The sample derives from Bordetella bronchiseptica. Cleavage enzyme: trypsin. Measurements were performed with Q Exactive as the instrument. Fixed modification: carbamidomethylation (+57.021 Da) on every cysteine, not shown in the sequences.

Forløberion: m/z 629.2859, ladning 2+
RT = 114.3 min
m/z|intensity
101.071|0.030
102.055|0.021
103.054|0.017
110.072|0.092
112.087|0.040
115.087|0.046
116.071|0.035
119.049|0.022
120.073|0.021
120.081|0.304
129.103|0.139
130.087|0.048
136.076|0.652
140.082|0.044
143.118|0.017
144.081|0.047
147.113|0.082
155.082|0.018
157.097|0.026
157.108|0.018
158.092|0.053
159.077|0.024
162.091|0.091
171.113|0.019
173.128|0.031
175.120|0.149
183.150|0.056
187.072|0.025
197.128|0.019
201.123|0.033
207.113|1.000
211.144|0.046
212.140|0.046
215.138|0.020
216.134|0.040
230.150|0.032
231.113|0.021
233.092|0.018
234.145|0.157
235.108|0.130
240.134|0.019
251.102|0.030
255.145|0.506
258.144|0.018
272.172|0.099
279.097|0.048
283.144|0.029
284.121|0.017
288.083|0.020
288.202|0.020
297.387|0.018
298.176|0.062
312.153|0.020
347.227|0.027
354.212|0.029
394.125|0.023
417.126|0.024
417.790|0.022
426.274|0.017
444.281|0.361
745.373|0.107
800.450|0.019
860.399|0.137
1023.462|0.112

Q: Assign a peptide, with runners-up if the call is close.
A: SFYDDGEPLSK
Assignment confidence: 99%

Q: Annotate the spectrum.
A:
mz,ion
102.06,E immonium
120.08,F immonium
129.10,y1-H2O+
130.09,y1-NH3+
136.08,Y immonium
147.11,y1+
159.08,int(GE-CO)
173.13,int(LS-CO)
183.15,int(PL-CO)
187.07,int(GE)
201.12,int(LS)
207.11,a2+
211.14,int(PL)
216.13,y2-H2O+
234.15,y2+
235.11,b2+
251.10,int(YD-CO)
279.10,int(YD)
288.08,int(DDG)
298.18,int(PLS)
347.23,y3+
394.13,int(YDD)
417.13,int(DDGE)
426.27,y4-H2O+
444.28,y4+
745.37,y7+
860.40,y8+
1023.46,y9+

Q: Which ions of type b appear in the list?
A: b2.

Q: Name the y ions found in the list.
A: y1, y2, y3, y4, y7, y8 and y9.